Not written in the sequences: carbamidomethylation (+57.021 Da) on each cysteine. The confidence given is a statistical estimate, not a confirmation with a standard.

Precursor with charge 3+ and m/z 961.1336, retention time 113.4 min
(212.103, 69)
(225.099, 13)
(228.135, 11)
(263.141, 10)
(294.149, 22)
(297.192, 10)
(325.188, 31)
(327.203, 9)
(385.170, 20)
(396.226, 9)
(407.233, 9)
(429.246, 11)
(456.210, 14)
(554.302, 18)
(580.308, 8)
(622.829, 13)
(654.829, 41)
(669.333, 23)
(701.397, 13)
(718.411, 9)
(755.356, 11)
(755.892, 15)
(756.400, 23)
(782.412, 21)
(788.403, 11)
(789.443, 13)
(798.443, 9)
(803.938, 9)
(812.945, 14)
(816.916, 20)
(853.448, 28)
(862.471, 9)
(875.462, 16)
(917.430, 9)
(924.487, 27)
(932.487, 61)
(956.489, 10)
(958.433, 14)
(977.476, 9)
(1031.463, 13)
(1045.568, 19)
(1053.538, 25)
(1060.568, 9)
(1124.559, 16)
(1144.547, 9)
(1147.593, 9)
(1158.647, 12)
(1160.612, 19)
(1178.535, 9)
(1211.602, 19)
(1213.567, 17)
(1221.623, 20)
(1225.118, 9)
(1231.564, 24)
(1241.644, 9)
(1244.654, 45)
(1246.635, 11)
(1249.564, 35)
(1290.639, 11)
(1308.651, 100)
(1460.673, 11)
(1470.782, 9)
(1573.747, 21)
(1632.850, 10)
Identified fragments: 294.149: y2+, 407.233: y3+, 554.302: y4+, 669.333: y5+, 782.412: y6+, 853.448: y7+, 924.487: y8+, 1053.538: y9+, 1124.559: y10+, 1211.602: y11+, 1308.651: y12+, 654.829: y12++, 1632.850: y15+, 816.916: y15++, 917.430: b10+, 1031.463: b12+, 1178.535: b13+, 1249.564: b14+, 1460.673: b16+, 1573.747: b17+, 718.411: y6-CH4SO+, 1060.568: y10-CH4SO+, 1147.593: y11-CH4SO+, 1244.654: y12-CH4SO+, 1290.639: y12-H2O+, 622.829: y12-CH4SO++, 1231.564: b14-H2O+, 212.103: int. PN, 228.135: int. NL, 325.188: int. PNL, 385.170: int. PSAE, 396.226: int. APNL, 456.210: int. PSAEA, 580.308: int. PNLPSA
What it could be:
#1 AGLSTSVGDEGGFAPNLPSAEAALDFIM(ox)K, probability 0.99
Formula: C126H197N31O44S | Matched intensity: 64% | Backbone bonds with an ion: 16 of 28 | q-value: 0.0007 | Protein match: Enolase (eno, A0A3G8M187) | Observed mass: 2880.379 Da

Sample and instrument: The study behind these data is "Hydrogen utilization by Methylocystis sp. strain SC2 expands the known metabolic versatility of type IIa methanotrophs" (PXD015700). Sample: Methylocystis hydrogenophila. The sample was digested using trypsin. Instrument for these spectra: Q Exactive.